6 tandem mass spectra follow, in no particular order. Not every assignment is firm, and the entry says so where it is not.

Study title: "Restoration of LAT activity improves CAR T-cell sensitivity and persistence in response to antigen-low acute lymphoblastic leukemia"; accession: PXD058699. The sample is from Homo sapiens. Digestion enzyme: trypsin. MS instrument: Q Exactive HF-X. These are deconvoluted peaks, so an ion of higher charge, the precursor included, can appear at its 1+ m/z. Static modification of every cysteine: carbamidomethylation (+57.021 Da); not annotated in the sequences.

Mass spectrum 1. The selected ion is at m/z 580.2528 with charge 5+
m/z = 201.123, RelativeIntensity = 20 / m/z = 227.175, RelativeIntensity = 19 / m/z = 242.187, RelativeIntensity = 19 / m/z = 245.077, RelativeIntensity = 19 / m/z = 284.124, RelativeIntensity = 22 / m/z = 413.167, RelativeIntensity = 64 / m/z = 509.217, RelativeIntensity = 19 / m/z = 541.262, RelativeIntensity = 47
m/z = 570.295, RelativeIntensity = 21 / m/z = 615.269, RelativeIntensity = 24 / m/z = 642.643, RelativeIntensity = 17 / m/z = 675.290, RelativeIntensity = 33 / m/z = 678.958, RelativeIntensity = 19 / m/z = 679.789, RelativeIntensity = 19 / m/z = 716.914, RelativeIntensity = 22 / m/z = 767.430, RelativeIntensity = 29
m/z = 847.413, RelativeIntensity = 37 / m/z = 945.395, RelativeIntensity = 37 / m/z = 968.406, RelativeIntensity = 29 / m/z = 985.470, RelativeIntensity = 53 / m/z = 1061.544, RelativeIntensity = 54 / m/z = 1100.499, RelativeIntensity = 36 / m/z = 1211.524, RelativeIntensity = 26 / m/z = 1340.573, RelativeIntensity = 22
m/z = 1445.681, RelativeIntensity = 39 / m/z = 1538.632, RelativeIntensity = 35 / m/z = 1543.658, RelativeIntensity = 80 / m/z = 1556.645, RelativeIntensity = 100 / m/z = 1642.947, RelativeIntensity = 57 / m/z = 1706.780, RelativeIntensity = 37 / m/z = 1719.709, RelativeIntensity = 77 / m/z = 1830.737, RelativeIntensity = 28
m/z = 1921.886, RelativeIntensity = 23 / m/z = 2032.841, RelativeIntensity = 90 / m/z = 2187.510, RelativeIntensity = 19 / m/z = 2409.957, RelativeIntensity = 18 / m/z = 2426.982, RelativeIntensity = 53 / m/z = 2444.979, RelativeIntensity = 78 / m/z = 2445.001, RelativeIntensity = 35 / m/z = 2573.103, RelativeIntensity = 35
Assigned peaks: 985.470: y8, 1100.499: y9 +D, 615.269: y10 2+ +E, 679.789: y11 2+ +E, 227.175: b2 +LL, 767.430: b7, 245.077: y2-NH3, 1211.524: y10-H2O, 1340.573: y11-H2O, 1556.645: y13-H2O, 1719.709: y14-H2O, 968.406: y16-H3PO4 2+, 2032.841: y17-H3PO4, 2445.001: y21-H3PO4, 2573.103: y22-H3PO4, 242.187: internal-LK, 284.124: internal-PGE, 413.167: internal-PGEE
Possible sequences: {"LLKPGEEPS[+79.9663]EYTDEEDTKDHNKQD": "65%", "LLKPGEEPSEYT[+79.9663]DEEDTKDHNKQD": "25%"}
The site of the modification is ambiguous.
Precursor neutral mass: 2896.228 Da

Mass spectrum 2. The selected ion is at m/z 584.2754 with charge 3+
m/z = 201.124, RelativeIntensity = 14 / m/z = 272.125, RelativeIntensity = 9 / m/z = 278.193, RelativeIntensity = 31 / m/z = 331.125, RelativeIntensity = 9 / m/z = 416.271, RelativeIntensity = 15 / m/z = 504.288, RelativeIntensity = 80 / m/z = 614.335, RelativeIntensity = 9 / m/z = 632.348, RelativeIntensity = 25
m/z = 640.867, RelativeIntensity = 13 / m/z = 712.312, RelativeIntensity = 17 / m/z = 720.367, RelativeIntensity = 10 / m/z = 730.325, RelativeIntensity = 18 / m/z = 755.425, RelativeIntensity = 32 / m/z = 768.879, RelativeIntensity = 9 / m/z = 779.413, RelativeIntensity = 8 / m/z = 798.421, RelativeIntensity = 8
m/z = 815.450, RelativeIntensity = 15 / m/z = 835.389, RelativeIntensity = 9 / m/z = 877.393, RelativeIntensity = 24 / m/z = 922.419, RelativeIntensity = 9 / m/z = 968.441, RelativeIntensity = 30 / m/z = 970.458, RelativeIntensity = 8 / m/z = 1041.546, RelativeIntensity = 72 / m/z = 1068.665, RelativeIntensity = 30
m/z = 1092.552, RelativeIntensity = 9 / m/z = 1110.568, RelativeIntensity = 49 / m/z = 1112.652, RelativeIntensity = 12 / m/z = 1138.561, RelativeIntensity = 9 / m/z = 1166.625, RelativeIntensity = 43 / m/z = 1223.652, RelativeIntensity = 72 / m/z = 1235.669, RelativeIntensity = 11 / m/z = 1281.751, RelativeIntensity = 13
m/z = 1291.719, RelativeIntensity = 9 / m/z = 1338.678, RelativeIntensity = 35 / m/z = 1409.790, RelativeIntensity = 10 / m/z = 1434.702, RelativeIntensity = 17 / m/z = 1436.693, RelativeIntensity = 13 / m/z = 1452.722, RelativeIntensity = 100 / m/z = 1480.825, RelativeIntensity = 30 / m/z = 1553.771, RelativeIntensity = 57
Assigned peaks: 815.450: y8, 1041.546: y10 +PE, 201.124: b2 +VT, 798.421: y8-NH3, 1110.568: y11-H3PO4, 1223.652: y12-H3PO4, 1338.678: y13-H3PO4, 1452.722: y14-H3PO4, 1553.771: y15-H3PO4, 272.125: internal-SSP, 331.125: internal-TND
Possible sequences: {"VTNDIS[+79.9663]PESSPGVGRR": "90%"}
PTMs: phosphorylation on S6
Formula: C68H116N23O29P
Error: -0.2 ppm
Precursor neutral mass: 1749.804 Da
Stretches of unproven order: V1-T2, N3-S6, P7-E8, S9-R16

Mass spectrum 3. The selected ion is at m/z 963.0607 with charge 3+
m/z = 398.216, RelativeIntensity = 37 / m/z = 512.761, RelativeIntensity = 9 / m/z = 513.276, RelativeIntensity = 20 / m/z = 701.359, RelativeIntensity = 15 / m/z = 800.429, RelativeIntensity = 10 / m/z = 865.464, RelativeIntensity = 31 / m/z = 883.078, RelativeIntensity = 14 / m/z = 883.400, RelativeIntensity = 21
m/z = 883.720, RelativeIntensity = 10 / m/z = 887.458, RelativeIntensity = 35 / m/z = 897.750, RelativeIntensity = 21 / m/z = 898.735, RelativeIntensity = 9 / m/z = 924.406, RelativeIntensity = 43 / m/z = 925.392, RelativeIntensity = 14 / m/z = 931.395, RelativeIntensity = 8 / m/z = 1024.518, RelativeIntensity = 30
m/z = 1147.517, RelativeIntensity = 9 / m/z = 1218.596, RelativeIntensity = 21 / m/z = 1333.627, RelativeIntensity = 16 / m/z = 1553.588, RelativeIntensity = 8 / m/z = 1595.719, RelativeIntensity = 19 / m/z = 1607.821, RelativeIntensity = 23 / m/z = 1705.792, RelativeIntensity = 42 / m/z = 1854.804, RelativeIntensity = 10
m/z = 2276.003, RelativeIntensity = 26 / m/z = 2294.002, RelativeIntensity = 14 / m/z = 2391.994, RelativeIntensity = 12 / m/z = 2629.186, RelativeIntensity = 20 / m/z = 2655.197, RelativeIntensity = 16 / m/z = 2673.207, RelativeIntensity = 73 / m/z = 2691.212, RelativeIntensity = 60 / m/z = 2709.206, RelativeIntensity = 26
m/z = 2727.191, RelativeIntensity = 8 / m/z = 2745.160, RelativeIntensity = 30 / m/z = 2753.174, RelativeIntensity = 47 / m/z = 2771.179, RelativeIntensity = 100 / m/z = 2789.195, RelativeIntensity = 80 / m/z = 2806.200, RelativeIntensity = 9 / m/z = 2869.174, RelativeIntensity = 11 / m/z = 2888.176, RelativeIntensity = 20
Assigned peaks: 513.276: y5, 701.359: y7 +ST, 800.429: y8 +V, 887.458: y9 +S, 1024.518: y10 +H, 512.761: y10 2+, 1218.596: y12 +GH, 1333.627: y13 +D, 1595.719: y15 +FD, 1854.804: y18 +SGD, 2391.994: y23, 2294.002: y23-H3PO4, 1147.517: y23-H3PO4 2+, 398.216: b4-H3PO4
Possible sequences: {"RATS[+79.9663]PSSS[+79.9663]VSGDFDDGHHSVSTPGPSR": "25%", "RATS[+79.9663]PSS[+79.9663]SVSGDFDDGHHSVSTPGPSR": "25%", "RATS[+79.9663]PS[+79.9663]SSVSGDFDDGHHSVSTPGPSR": "25%", "RATS[+79.9663]PSSSVS[+79.9663]GDFDDGHHSVSTPGPSR": "5%"}
The site of the modification is ambiguous.
Precursor neutral mass: 2886.160 Da

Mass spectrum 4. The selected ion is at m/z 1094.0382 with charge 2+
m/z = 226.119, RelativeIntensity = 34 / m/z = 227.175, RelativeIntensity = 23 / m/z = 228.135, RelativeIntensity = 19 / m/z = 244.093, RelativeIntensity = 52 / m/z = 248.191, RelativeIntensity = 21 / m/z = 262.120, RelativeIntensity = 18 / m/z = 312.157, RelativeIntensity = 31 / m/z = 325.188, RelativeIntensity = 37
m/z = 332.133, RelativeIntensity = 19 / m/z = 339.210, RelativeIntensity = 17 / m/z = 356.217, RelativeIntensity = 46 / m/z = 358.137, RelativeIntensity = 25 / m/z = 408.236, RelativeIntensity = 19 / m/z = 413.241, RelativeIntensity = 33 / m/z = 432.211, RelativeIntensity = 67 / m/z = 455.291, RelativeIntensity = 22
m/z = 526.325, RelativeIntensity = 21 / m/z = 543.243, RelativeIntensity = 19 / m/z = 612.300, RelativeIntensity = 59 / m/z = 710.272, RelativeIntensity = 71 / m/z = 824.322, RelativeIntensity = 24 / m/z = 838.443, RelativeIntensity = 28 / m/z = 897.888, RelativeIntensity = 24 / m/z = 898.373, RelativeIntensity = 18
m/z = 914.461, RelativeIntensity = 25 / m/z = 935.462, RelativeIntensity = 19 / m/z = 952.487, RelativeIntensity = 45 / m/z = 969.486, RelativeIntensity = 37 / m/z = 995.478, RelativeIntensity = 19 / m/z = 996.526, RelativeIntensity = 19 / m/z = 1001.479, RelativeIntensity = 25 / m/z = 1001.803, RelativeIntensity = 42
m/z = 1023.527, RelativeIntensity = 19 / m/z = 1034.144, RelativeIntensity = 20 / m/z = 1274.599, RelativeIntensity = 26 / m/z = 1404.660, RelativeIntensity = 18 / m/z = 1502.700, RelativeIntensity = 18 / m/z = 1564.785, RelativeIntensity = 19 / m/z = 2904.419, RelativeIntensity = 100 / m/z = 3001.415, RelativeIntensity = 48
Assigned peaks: 432.211: y5, 710.272: y7 +PT[+79.9663], 824.322: y8 +N, 227.175: b2 +II, 356.217: b3 +E, 455.291: b4 +V, 526.325: b5 +A, 612.300: y7-H3PO4, 226.119: internal-PGA, 325.188: internal-PQV, 413.241: internal-IEVA
Possible sequences: {"IIEVAPQVATQNVNPT[+79.9663]PGATS": "90%"}
PTMs: phosphorylation on T16
Formula: C91H152N25O35P
Error: -0.1 ppm
Precursor neutral mass: 2186.062 Da
Stretches of unproven order: P6-V13, P15-T16, P17-S21

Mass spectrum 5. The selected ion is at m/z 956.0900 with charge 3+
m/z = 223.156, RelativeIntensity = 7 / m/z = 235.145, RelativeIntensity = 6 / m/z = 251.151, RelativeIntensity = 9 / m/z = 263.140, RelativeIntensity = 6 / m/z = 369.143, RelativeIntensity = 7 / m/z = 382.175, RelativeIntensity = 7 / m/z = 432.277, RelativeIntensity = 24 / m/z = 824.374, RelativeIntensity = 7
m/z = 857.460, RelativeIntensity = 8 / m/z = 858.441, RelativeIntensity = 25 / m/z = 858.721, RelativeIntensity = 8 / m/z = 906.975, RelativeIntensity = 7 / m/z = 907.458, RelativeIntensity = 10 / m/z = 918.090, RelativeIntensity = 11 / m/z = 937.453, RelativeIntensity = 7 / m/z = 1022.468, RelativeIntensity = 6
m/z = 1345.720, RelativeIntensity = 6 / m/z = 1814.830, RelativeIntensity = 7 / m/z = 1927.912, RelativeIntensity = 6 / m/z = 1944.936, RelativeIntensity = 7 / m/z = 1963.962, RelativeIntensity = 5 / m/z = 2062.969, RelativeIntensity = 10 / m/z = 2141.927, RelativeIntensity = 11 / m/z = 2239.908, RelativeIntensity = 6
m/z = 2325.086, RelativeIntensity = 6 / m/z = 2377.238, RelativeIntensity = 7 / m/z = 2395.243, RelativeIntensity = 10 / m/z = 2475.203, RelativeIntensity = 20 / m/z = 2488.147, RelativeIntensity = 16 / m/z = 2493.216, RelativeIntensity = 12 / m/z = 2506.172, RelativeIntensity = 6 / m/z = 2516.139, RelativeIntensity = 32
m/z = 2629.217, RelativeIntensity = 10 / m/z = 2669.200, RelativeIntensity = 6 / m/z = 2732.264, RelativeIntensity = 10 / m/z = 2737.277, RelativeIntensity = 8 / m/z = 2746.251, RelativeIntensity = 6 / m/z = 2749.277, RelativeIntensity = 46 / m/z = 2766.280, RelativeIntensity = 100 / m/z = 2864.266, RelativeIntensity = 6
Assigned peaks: 263.140: b2 +VY, 824.374: b6, 937.453: b7 +I, 1944.936: y19-H3PO4, 2506.172: y23-H3PO4, 2669.200: y24-H3PO4, 235.145: a2
Possible sequences: {"VYYFNHITNASQWERPSGNSS[+79.9663]SGGK": "10%", "VYYFNHITNASQWERPSGNSSS[+79.9663]GGK": "10%", "VYYFNHITNASQWERPSGNS[+79.9663]SSGGK": "10%", "VYYFNHITNASQWERPS[+79.9663]GNSSSGGK": "10%"}
The site of the modification is ambiguous.
Precursor neutral mass: 2865.248 Da

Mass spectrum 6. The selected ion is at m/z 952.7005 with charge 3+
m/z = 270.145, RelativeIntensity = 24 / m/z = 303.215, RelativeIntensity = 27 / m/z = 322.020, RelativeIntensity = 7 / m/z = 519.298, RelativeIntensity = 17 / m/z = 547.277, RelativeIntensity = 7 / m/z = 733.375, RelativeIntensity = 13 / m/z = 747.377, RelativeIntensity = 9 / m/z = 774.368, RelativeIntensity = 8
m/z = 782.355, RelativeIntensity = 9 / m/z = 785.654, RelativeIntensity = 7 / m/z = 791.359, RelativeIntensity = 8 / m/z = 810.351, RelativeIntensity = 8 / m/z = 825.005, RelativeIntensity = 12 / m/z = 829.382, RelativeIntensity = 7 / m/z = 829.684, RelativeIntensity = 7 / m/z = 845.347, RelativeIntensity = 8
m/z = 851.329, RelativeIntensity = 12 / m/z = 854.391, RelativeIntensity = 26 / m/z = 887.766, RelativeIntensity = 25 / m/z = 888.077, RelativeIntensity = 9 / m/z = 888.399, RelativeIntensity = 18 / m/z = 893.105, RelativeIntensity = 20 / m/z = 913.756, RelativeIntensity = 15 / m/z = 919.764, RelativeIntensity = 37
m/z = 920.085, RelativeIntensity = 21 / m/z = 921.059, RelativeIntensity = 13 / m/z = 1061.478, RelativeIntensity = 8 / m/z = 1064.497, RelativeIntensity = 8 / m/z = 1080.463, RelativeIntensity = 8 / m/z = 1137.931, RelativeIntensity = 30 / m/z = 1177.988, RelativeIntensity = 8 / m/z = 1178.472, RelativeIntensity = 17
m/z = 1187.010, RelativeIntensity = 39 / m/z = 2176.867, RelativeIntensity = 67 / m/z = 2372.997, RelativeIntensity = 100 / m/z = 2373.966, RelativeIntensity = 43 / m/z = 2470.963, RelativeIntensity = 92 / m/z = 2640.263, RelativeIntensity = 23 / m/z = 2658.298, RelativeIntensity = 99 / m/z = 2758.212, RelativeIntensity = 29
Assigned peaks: 303.215: y2 +KR, 547.277: y4 +ED, 791.359: y6 +ED, 829.382: b8, 1137.931: y18-H3PO4 2+, 2470.963: y20-H3PO4, 270.145: b3-H2O
Possible sequences: {"SSLPVTEDEKEEES[+79.9663]S[+79.9663]EEEDEDKR": "70%", "SSLPVT[+79.9663]EDEKEEES[+79.9663]SEEEDEDKR": "10%", "SSLPVT[+79.9663]EDEKEEESS[+79.9663]EEEDEDKR": "5%"}
The site of the modification is ambiguous.
Precursor neutral mass: 2855.080 Da